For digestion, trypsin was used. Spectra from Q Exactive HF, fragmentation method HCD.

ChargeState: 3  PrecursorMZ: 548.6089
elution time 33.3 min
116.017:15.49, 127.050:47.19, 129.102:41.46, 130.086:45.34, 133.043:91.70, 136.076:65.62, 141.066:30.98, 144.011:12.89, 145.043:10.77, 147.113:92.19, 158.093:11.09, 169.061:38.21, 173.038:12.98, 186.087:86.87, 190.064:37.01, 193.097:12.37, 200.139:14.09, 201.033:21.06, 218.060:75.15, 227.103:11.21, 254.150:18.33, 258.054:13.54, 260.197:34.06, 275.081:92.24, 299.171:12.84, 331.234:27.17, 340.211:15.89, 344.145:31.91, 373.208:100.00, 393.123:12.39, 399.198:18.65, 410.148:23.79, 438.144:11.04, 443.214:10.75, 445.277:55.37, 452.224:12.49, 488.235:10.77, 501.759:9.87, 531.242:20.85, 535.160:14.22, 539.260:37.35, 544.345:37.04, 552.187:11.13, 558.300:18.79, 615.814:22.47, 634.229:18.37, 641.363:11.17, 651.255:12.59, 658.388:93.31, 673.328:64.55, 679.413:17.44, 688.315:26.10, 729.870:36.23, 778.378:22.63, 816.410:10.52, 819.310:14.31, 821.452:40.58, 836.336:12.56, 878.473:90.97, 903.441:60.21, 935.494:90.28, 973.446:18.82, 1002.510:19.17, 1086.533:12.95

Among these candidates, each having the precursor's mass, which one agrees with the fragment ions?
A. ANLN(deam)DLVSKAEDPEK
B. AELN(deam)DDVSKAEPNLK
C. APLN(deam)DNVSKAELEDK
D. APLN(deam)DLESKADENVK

The answer is ANLN(deam)DLVSKAEDPEK, option A.

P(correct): 99%
Identified fragments:
mz,ion
373.21,y(3)
147.11,y(1)
186.09,b(2)
673.33,y(12)²⁺
903.44,y(8)
130.09,y(1)-NH3
129.10,y(1)-H2O
169.06,b(2)-NH3
729.87,y(13)²⁺
344.15,int(LN(deam)D)
688.32,y(6)
778.38,y(14)-NH3²⁺
615.81,y(11)²⁺
1002.51,y(9)
558.30,y(10)²⁺
299.17,b(3)
452.22,y(8)²⁺
158.09,a(2)
488.24,y(4)
443.21,int(N(deam)DLV)
816.41,y(7)
501.76,y(9)²⁺